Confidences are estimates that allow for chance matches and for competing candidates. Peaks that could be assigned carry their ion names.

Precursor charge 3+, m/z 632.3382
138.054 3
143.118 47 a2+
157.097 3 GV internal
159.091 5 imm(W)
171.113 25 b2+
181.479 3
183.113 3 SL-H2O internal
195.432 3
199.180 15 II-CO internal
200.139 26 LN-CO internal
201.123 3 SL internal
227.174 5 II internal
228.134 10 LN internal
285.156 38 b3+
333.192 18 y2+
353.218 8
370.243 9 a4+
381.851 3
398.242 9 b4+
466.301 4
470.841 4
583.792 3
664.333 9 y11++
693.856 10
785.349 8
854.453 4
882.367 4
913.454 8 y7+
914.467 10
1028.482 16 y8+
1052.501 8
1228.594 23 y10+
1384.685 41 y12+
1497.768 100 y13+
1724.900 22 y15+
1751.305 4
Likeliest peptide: GLNIIGVSLDKDAEHWK, 99%
Mods: none
Formula: C85H135N23O26
Theoretical neutral mass: 1893.9949 Da
Error: -1.1 ppm
Bond coverage: 9 of 16
Protein match: Thioredoxin-like (SAMN05444388_107101, A0A1M5QNC0)
Protein positions: 11-27
Organism: Flavobacterium johnsoniae

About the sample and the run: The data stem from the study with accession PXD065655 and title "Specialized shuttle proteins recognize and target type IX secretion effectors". Origin (species): Flavobacterium johnsoniae. Experimental condition: strain: CJ1827 (streptomycin-resistant derivative of ATCC 17061); material: cell lysate; medium: Casitone Yeast Extract (CYE); extract: anti-GFP co-immunoprecipitation after DSSO cross-linking. The proteins underwent trypsin digestion. Acquired on Q Exactive Plus. Where isotope peaks gave a fragment's charge, it was converted to its singly charged m/z.